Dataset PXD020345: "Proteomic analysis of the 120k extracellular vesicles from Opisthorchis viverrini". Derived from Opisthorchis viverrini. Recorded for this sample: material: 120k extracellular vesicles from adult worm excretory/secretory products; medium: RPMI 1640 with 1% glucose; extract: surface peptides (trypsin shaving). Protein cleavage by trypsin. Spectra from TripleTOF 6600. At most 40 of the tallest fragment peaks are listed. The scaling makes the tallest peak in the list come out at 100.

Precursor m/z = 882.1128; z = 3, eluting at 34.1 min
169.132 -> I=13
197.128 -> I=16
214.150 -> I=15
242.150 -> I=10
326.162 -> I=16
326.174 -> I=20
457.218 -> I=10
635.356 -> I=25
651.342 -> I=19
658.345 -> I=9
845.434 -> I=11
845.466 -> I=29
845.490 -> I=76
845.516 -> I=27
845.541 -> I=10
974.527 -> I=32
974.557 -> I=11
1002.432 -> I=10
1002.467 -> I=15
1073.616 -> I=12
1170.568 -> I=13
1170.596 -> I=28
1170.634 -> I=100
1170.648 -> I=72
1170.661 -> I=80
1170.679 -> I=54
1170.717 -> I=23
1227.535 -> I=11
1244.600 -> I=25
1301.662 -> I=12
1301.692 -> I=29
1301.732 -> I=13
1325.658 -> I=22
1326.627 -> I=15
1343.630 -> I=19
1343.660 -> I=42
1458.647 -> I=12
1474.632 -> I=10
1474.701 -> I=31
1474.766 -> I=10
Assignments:
  635.36 y5
  845.49 y7
  974.53 y8
  1073.62 y9
  1170.65 y10
  1301.69 y11
  651.34 y11²⁺
  242.15 b2
  1244.60 b12
  1343.66 b13
  1474.70 b14
  1002.47 b9-NH3
  1325.66 b13-H2O
  1326.63 b13-NH3
  169.13 int. PV-CO
  197.13 int. PV
  326.17 int. PVE
Match: QLADYNKDAPAGVMPVEPLPYLSR (confidence 90%)
Mods: none
Molecular formula: C119H186N30O36S
Cleavages seen: 8 of 23
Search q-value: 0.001